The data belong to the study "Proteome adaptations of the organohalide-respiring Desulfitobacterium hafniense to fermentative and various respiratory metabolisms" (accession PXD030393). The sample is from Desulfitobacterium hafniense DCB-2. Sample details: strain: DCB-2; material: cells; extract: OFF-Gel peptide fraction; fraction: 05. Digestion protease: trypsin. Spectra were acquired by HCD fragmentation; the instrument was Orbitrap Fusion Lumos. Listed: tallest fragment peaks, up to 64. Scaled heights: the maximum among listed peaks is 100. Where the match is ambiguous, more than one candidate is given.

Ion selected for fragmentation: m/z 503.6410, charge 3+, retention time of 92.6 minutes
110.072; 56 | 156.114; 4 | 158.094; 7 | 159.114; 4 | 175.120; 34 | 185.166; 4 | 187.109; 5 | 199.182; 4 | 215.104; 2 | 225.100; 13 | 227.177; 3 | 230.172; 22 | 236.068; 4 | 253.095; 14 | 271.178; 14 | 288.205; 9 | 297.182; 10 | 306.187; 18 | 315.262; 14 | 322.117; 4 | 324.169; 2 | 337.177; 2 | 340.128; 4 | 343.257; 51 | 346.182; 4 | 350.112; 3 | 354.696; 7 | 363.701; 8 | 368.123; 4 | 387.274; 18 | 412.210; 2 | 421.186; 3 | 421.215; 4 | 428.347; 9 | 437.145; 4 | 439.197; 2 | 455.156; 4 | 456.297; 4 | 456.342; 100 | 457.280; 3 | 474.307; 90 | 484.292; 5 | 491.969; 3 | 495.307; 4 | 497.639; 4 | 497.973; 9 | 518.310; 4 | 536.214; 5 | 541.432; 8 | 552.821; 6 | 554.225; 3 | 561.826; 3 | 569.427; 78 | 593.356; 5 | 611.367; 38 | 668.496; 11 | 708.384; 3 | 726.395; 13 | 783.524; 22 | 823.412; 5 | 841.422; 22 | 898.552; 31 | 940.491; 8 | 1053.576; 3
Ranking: {"[+229.1629]-LLLVDDHSVLR": "99%"}
Modified residues: a TMT 6/10/11-plex tag on the N-terminus
Elemental formula: C65[13C]4H118N17[15N]O19
Intensity explained: 94%
Cleavages seen: 10 of 10
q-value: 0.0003
Organism: Desulfitobacterium hafniense
Observed mass: 1507.901 Da
Fragment ions: imm(H) (110.072), y1-NH3 (158.094), internal-SV-CO (159.114), y1 (175.120), internal-SV (187.109), internal-LL-CO (199.182), internal-VD (215.104), internal-HS (225.100), internal-LL (227.177), tag ion (230.172), internal-DH (253.095), y2-NH3 (271.178), y2 (288.205), y5-H2O²⁺ (297.182), y5²⁺ (306.187), a1 (315.262), internal-DHS-H2O (322.117), internal-HSV (324.169), internal-DHS (340.128), b1 (343.257), y6-H2O²⁺ (354.696), y6²⁺ (363.701), internal-DDH (368.123), y3 (387.274), y7-H2O²⁺ (412.210), y7²⁺ (421.215), a2 (428.347), internal-DHSV (439.197), internal-DDHS (455.156), y4-H2O (456.297), b2 (456.342), y4-NH3 (457.280), y4 (474.307), p-H2O³⁺ (497.639), b7²⁺ (518.310), a3 (541.432), b8-H2O²⁺ (552.821), b8²⁺ (561.826), b3 (569.427), y5-H2O (593.356), y5 (611.367), b4 (668.496), y6-H2O (708.384), y6 (726.395), b5 (783.524), y7-H2O (823.412), y7 (841.422), b6 (898.552), y8 (940.491), y9 (1053.576)